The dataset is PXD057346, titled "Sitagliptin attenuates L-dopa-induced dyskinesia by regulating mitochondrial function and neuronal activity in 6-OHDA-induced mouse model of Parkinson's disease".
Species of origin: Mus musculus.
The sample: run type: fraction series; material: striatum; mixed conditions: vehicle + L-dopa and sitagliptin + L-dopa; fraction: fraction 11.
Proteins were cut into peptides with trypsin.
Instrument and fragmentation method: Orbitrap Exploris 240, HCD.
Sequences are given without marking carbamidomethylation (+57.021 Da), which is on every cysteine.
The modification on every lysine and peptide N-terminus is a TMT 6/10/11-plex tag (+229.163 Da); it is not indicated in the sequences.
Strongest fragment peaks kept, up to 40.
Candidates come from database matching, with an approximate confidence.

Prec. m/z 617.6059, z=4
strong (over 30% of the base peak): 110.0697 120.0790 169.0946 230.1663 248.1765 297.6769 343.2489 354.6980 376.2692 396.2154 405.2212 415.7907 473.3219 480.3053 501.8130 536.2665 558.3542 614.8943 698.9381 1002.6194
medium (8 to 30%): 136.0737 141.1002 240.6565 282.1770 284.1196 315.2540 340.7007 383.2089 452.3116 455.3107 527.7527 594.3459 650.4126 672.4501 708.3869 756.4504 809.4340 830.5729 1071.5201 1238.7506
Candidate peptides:
  IHNNTFDPALIGDKPK (prob. 0.99)
Mods: only the fixed ones | Molecular formula: C104[13C]12H186N25[15N]3O30 | Calculated mass: 2466.4203 Da | Precursor error: -10.5 ppm | Share of listed intensity explained: 91% | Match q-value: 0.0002 | Source protein: MAP kinase-activating death domain protein (Madd, Q80U28) | Residues: 565-580 | Observed mass: 2466.394 Da
Fragment annotation: intact tag (230.1663), y6^2 (558.3542), y3^2 (415.7907), y9^2 (698.9381), y5^2 (501.8130), b2 (480.3053), b4^2 (354.6980), immonium H (110.0697), y2 (473.3219), b5-H2O^2 (396.2154), immonium F (120.0790), b7^2 (536.2665), b3^2 (297.6769), y7^2 (614.8943), PA internal (169.0946), b1 (343.2489), y1 (376.2692), y5 (1002.6194), b5^2 (405.2212), PAL internal (282.1770), b3 (594.3459), b7-NH3^2 (527.7527), b7 (1071.5201), y8^2 (650.4126), b2^2 (240.6565), DPA internal (284.1196), b4 (708.3869), y10^2 (756.4504), y3 (830.5729), a1 (315.2540), PA-CO internal (141.1002), a2 (452.3116), y2-H2O (455.3107), b5 (809.4340)